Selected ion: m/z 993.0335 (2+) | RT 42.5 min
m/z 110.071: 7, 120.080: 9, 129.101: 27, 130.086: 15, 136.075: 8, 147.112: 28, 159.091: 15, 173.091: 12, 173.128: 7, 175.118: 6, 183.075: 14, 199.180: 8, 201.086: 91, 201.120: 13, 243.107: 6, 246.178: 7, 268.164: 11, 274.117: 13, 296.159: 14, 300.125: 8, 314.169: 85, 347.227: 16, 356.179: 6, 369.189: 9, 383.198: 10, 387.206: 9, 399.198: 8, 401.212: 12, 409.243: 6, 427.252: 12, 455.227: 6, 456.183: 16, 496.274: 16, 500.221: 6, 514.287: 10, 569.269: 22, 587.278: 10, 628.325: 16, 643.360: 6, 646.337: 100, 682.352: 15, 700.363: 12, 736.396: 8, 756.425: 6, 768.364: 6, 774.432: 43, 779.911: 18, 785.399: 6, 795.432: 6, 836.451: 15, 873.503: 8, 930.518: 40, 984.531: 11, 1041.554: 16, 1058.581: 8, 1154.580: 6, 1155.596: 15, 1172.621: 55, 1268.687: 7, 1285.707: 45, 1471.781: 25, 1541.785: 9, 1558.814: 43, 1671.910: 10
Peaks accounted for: 147.11: y1, 246.18: y2, 347.23: y3, 646.34: y6, 774.43: y7, 873.50: y8, 930.52: y9, 1058.58: y10, 1172.62: y11, 1285.71: y12, 643.36: y12²⁺, 1471.78: y13, 736.40: y13²⁺, 1558.81: y14, 779.91: y14²⁺, 1671.91: y15, 836.45: y15²⁺, 201.09: b2, 314.17: b3, 427.25: b4, 514.29: b5, 700.36: b6, 129.10: y1-H2O, 130.09: y1-NH3, 628.33: y6-H2O, 756.43: y7-H2O, 1041.55: y10-NH3, 1155.60: y11-NH3, 1268.69: y12-NH3, 1541.79: y14-NH3, 183.08: b2-H2O, 296.16: b3-H2O, 409.24: b4-H2O, 496.27: b5-H2O, 682.35: b6-H2O, 795.43: b7-H2O, 173.09: a2, 173.13: internal IS-CO, 201.12: internal IS, 243.11: internal NQ, 274.12: internal SW, 399.20: internal NQGV, 159.09: imm. W
Candidate sequences: {"EAIISWLNQGVKPSDTVK": "firm"}
Elemental formula: C89H145N23O28
Share of listed intensity explained: 83%
Backbone bonds with an ion: 14 of 17
Observed mass: 1984.052 Da
Stretches of unproven order: E1-A2, P13-D15

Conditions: The digest was prepared with trypsin. MS/MS on Orbitrap Exploris 480, fragmentation by HCD.